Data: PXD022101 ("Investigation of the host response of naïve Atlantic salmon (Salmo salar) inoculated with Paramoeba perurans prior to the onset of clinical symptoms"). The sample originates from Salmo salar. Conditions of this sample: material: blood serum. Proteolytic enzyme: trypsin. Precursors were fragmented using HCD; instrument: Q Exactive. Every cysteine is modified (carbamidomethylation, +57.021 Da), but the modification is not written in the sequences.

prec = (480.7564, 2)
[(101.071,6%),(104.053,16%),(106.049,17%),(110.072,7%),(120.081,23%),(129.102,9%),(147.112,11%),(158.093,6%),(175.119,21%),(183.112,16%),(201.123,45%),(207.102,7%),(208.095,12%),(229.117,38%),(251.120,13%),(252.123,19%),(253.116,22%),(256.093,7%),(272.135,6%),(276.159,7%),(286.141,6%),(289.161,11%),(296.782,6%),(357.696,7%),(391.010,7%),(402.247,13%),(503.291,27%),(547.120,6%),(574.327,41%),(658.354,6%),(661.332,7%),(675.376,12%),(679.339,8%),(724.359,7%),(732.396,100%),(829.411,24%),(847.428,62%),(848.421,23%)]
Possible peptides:
1. IDGTATLNR [probable]
Modified residues: none; Molecular formula: C39H69N13O15; Precursor mass error: -5.6 ppm; Bonds covered: 8 of 8; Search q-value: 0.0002; Source protein: Apolipoprotein B-100 (LOC106571178, A0A1S3M854); Precursor neutral mass: 959.498 Da; Order not shown by the fragments: none
Assigned peaks:
158.093	y1-NH3
175.119	y1
201.123	a2
229.117	b2
272.135	y2-NH3
286.141	b3
289.161	y2
357.696	y7-H2O 2+
402.247	y3
503.291	y4
574.327	y5
658.354	y6-NH3
675.376	y6
732.396	y7
829.411	y8-H2O
847.428	y8